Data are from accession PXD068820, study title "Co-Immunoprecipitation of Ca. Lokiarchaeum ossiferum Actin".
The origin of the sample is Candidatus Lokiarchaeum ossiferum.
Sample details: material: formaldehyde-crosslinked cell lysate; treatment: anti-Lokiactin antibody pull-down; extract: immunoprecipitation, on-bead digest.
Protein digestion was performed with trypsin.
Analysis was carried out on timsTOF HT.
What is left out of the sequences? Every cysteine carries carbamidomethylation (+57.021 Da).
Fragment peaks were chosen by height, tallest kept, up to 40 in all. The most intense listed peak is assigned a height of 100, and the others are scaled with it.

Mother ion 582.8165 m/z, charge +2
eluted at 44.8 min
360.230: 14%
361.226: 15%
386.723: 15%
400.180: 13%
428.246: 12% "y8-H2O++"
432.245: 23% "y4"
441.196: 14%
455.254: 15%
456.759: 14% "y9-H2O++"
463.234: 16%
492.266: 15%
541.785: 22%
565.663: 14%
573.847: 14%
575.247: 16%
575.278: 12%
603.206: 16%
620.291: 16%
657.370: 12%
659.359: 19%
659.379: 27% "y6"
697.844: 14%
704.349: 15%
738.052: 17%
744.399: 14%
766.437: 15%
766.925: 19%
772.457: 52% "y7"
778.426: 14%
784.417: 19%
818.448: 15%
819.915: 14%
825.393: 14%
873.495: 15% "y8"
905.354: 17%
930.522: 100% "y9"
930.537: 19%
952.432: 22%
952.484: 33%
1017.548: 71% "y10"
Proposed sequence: FSGTLNLDLGK, 0.99
PTMs: none
Elemental formula: C52H85N13O17
Calculated mass: 1163.6186 Da
Precursor error: -0.2 ppm
Explained intensity: 38%
Cleavages seen: 6 of 10
Organism: Candidatus Lokiarchaeum